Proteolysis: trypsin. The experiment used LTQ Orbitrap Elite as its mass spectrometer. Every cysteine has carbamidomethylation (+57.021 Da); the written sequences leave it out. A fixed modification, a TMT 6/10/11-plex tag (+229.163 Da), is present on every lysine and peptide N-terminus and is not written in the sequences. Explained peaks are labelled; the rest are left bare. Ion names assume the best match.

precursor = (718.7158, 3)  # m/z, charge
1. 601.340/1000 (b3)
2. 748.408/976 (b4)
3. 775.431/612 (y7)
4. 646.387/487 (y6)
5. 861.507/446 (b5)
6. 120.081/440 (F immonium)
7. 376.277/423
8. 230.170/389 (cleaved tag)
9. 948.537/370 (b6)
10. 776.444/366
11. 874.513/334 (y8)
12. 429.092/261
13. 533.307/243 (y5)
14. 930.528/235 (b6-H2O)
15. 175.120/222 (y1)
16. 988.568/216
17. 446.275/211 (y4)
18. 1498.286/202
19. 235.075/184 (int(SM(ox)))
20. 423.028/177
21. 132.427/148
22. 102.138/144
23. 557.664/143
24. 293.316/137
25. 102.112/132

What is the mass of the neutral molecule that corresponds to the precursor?
From (m/z − 1.00728) × 3 we get 2153.126 Da.

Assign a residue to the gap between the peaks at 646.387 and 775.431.
The residue matching the gap of 129.044 is glutamate (E), residue mass 129.043.

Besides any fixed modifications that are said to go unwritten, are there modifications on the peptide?
Yes, this peptide carries oxidation on M7.

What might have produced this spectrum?
ELEFLSM(ox)ANVELSSLAR
Confidence: high